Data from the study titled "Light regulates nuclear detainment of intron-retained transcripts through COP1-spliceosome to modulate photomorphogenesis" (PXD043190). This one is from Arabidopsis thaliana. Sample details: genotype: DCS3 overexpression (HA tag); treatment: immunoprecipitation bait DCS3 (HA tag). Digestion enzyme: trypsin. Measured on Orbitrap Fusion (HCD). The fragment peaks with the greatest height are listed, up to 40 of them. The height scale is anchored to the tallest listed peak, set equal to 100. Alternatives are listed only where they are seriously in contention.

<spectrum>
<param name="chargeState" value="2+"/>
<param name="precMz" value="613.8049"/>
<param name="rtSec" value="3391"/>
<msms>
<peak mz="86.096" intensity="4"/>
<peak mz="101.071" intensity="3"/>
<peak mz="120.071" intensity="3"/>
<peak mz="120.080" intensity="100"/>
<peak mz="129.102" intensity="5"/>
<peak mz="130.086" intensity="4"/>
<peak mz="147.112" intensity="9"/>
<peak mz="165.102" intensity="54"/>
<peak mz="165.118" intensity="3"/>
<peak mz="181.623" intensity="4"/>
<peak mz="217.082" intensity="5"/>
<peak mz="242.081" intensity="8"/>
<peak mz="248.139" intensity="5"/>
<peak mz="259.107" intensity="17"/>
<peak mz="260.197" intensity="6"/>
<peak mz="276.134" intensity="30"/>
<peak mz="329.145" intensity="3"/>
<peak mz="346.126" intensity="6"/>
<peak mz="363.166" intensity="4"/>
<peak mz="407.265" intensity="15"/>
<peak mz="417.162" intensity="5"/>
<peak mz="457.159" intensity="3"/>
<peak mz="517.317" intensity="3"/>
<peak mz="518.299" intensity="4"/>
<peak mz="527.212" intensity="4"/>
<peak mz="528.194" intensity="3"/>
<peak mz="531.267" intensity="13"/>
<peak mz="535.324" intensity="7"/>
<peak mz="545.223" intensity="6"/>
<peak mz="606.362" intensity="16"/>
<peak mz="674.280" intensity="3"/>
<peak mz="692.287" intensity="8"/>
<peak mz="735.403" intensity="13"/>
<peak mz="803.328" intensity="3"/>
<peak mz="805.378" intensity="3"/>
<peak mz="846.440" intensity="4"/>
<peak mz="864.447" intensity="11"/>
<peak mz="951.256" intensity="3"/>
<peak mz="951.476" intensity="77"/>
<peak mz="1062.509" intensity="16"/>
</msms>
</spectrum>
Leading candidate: FQSEEAQFLK
Posterior probability: 0.99
Precursor error: -2.2 ppm | Backbone bonds with an ion: 8 of 9 | Measured neutral mass: 1225.595 Da
Peak assignments: F immonium 120.080, y(8) 951.476, b(2) 276.134, b(2)-NH3 259.107, y(5) 606.362, y(3) 407.265, y(9)-H2O^2 531.267, y(6) 735.403, y(7) 864.447, y(1) 147.112, b(6) 692.287, y(4) 535.324, int(SEE) 346.126, y(2) 260.197, int(SEEA) 417.162, a(2) 248.139, int(SE) 217.082, y(1)-H2O 129.102, b(3) 363.166, y(4)-NH3 518.299, L/I immonium 86.096, y(7)-H2O 846.440, y(1)-NH3 130.086, y(4)-H2O 517.317, int(EAQ) 329.145, b(6)-H2O 674.280, b(7)-NH3 803.328, Q immonium 101.071